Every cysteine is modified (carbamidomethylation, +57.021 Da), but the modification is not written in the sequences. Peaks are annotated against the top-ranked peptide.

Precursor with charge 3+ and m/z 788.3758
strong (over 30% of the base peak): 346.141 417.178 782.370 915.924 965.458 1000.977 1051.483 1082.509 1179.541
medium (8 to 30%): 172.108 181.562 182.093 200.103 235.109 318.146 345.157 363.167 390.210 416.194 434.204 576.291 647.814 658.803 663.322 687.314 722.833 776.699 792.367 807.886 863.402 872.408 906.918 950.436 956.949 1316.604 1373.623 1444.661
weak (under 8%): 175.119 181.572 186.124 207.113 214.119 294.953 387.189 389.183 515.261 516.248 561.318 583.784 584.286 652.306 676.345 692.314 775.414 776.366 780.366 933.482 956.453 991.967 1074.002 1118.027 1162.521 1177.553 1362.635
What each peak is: 175.119 -> y1 +R | 390.210 -> y4 +GTG | 576.291 -> y5 +W | 663.322 -> y6 +S | 792.367 -> y7 +E | 863.402 -> y8 +A | 950.436 -> y9 +S | 1051.483 -> y10 +T | 1179.541 -> y11 +Q | 1316.604 -> y12 +H | 658.803 -> y12^2+ | 1373.623 -> y13 +G | 687.314 -> y13^2+ | 1444.661 -> y14 +A | 722.833 -> y14^2+ | 807.886 -> y15^2+ +K[Acetyl] | 872.408 -> y16^2+ +E | 915.924 -> y17^2+ +S | 965.458 -> y18^2+ +V | 1000.977 -> y19^2+ +A | 1082.509 -> y20^2+ +Y | 1118.027 -> y21^2+ +A | 200.103 -> b2 +QA | 363.167 -> b3 +Y | 434.204 -> b4 +A | 1162.521 -> y11-17 | 906.918 -> y17-18^2+ | 956.453 -> y18-18^2+ | 956.949 -> y18-17^2+ | 991.967 -> y19-18^2+ | 1074.002 -> y20-17^2+ | 182.093 -> b2-18 | 345.157 -> b3-18 | 346.141 -> b3-17 | 416.194 -> b4-18 | 417.178 -> b4-17 | 515.261 -> b5-18 | 516.248 -> b5-17 | 583.784 -> b11-18^2+ | 647.814 -> b12-18^2+ | 172.108 -> a2 | 782.370 -> prec-18^3+ | 207.113 -> AY-28 internal | 235.109 -> AY internal | 387.189 -> SEK[Acetyl] internal | 584.286 -> b11-18^2+ M+1
Interpretation: QAYAVSEK[Acetyl]AGHQTSAESWGTGR
Match confidence: almost certain, 99%
Elemental formula: C100H151N31O36
Share of listed intensity explained: 88%
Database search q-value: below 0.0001
Residues the ladder does not order: G19-G21

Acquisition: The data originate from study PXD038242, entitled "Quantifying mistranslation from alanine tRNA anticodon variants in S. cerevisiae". The sample was prepared from Saccharomyces cerevisiae. Proteins were digested with trypsin. Fragmentation by HCD; spectra measured on Orbitrap Eclipse.